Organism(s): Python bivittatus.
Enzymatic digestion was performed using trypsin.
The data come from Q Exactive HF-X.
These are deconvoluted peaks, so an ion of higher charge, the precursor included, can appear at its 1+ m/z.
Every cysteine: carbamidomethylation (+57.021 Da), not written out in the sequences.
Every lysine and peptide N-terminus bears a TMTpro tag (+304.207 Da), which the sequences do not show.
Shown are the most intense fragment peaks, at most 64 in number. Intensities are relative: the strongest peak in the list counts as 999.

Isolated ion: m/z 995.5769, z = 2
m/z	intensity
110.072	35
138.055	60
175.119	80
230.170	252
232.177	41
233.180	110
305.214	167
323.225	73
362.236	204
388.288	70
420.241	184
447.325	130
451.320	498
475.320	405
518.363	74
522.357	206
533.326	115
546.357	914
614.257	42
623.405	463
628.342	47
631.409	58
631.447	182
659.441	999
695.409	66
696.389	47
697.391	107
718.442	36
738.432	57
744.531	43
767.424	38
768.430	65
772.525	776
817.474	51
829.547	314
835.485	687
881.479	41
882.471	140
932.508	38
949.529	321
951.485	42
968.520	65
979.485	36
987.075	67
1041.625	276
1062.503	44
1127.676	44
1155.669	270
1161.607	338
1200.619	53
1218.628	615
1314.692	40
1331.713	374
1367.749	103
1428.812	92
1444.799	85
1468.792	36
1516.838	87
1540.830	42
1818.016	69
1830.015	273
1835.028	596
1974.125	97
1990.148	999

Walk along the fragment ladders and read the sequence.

The uncharged mass of the precursor at m/z 995.5769 (2+) is 1989.139 Da.

y-ion ladder, read starting at the C-terminus, from H2O plus a proton (19.018):
y1 451.320: +432.302 = K(+304.21)
y2 522.357: +71.037 = A
y3 623.405: +101.048 = T
y4 738.432: +115.027 = D
y5 835.485: +97.053 = P
y6 949.529: +114.044 = N
y8 1161.607: +212.078 = perhaps D + P (order unknown)
y9 1218.628: +57.021 = G
y10 1331.713: +113.085 = L/I
y11 1444.799: +113.086 = L/I
Subtract the last y ion from the whole peptide (MH+): 545.35 = perhaps L/I + Q, after taking off the terminal +304.21 (order unknown)

b series | from N-terminus | start H+ (1.007):
b1 362.236: +361.229 = G with the terminal +304.21
b2 475.320: +113.084 = L/I
b3 546.357: +71.037 = A
b4 659.441: +113.084 = L/I
b5 772.525: +113.084 = L/I
b6 829.547: +57.022 = G
b8 1041.625: +212.078 = perhaps D + P (order unknown)
b9 1155.669: +114.044 = N
b11 1367.749: +212.080 = perhaps D + P (order unknown)
b12 1468.792: +101.043 = T
Step from the final b ion to the whole peptide (MH+ - H2O): 503.34 = perhaps A + K(+304.21) (order unknown)

Reading, N- to C-terminus: GLALLG[gap 212.078]NPDTAK (unresolved stretches are given as masses). Each L may be isoleucine.

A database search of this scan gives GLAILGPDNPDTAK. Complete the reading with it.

The gap of 212.078 is PD, calculated 212.080.
The whole peptide comes to 1989.139 Da, against 1989.139 measured.

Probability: 99%
Assigned peaks: 451.32 (y1), 522.36 (y2), 623.41 (y3), 738.43 (y4), 835.49 (y5), 949.53 (y6), 1161.61 (y8), 1218.63 (y9), 1331.71 (y10), 1444.80 (y11), 362.24 (b1), 475.32 (b2), 546.36 (b3), 659.44 (b4), 772.53 (b5), 829.55 (b6), 1041.63 (b8), 1155.67 (b9), 1367.75 (b11), 1468.79 (b12), 817.47 (y5-H2O), 932.51 (y6-NH3), 1200.62 (y9-H2O), 1314.69 (y10-NH3), 447.33 (a2), 518.36 (a3), 631.45 (a4), 744.53 (a5), 1127.68 (a9), 1990.15 (precursor), 305.21 (intact tag)